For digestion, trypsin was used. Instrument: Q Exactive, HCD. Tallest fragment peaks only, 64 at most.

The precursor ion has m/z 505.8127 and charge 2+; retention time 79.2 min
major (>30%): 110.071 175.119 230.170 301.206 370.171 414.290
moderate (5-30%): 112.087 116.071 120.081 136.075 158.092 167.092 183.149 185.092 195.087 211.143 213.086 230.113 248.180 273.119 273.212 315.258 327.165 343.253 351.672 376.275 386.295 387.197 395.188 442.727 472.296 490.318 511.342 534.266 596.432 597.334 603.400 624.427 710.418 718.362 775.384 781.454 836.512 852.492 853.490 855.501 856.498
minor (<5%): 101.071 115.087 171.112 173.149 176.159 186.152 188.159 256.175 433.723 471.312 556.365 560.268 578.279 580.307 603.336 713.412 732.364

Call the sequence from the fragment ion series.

Precursor m/z = 505.8127, charge = 2+, neutral mass = 1009.611 Da.

y series read C-terminus first; origin at water plus a proton (19.018):
y1 175.119: +156.101 = R
y3 387.197: +212.078 = perhaps D + P (order unknown)
y5 597.334: +210.137 = perhaps L/I + P (order unknown)
y6 710.418: +113.084 = L/I
The last y ion falls 300.20 short of MH+, which corresponds to A with the terminal +229.16

b series, read from the N-terminus, starting from a proton (1.007):
b1 301.206: +300.199 = A with the terminal +229.16
b2 414.290: +113.084 = L/I
b3 511.342: +97.052 = P
b4 624.427: +113.085 = L/I
b6 836.512: +212.085 = perhaps D + P (order unknown)
MH+ - H2O - last b ion: 156.10 = R

So far the sequence reads [TMT6plex]-ALPL<gap 212.085>R, with masses in place of the unread parts. Each L may be isoleucine.

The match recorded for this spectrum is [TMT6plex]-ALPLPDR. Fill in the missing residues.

Gap 212.085 -> PD (212.080)
Peptide mass: 1009.612 Da (calculated).

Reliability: 95%
Identified fragments:
175.119,y1
230.170,intact tag
414.290,b2
301.206,b1
370.171,y3-NH3
624.427,b4
597.334,y5
273.212,a1
213.086,internal PD
386.295,a2
596.432,a4
158.092,y1-NH3
387.197,y3
511.342,b3
836.512,b6
112.087,imm. R-NH3
273.119,y2-NH3
710.418,y6
211.143,internal LP
183.149,internal LP-CO
185.092,internal PD-CO
580.307,y5-NH3
Further peaks fit a co-eluting peptide: [TMT6plex]-LEMDGHLNK[TMT6plex], charge 3, m/z 505.62; its peaks: y1 376.275, b2 472.296, y2 490.318, b3 603.336, y3 603.400, b4 718.362, b5 775.384